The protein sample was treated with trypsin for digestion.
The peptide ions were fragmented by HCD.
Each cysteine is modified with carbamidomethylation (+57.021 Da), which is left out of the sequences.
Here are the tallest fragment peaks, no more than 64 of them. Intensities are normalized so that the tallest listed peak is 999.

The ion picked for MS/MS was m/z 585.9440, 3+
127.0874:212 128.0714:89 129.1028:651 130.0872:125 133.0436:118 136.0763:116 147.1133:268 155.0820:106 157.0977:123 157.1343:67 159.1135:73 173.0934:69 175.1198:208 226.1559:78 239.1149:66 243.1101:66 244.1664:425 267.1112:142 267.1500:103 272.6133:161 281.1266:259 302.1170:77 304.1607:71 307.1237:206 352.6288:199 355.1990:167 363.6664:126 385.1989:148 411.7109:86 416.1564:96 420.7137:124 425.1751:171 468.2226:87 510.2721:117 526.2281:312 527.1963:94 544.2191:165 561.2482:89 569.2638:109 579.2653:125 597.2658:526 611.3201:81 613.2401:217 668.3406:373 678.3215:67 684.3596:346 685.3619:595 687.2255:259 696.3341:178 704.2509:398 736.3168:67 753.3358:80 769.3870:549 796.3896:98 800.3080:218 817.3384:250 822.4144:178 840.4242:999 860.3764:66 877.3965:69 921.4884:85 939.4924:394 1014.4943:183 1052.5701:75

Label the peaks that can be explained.
a2 at 127.0874; y1-H2O at 129.1028; y1-NH3 at 130.0872; imm. C(cam) at 133.0436; y1 at 147.1133; b2 at 155.0820; int. AT at 173.0934; y2-H2O at 226.1559; int. TH at 239.1149; int. NQ at 243.1101; y2 at 244.1664; int. HE at 267.1112; b3 at 302.1170; y3-H2O at 355.1990; y7(2+) at 385.1989; y8-H2O(2+) at 411.7109; b4 at 416.1564; y8(2+) at 420.7137; y4 at 510.2721; b5-NH3 at 527.1963; b5 at 544.2191; y5 at 611.3201; y6 at 668.3406; b6-NH3 at 687.2255; b6 at 704.2509; b7-CH4SO at 753.3358; y7 at 769.3870; b7-NH3 at 800.3080; b7 at 817.3384; y8-H2O at 822.4144; y8 at 840.4242; y9-H2O at 921.4884; y9 at 939.4924; y10 at 1052.5701

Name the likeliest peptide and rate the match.
#1 GPM(ox)NQCLVATGTHEPK	0.95

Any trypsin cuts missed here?
There are none.

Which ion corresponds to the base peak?
Peak m/z 840.4242 -> y8: the last 8 residues (ATGTHEPK), charge 1+.

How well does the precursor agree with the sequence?
The m/z calculates to 585.9433, so the error is +1.2 ppm.

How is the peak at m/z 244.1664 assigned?
m/z 244.1664 represents y2, namely the last 2 residues (PK), charge 1+.